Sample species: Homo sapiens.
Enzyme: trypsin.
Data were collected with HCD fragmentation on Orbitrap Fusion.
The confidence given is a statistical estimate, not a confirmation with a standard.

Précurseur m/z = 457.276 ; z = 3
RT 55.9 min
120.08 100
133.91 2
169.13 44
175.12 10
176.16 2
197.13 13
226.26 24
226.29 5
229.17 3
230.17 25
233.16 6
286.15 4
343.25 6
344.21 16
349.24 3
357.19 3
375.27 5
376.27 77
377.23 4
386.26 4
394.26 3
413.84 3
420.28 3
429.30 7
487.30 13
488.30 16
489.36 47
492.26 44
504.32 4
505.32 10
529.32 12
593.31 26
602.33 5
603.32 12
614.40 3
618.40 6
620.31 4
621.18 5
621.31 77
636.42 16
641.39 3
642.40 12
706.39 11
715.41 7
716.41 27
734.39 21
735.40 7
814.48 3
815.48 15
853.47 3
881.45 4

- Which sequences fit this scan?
  [+229.1629]-FDEIFLK[+229.1629], 95%

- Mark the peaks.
  376.27 y1
489.36 y2
636.42 y3
492.26 b2
621.31 b3
734.39 b4
881.45 b5
349.24 a1
593.31 a3
706.39 a4
120.08 imm. F
230.17 intact tag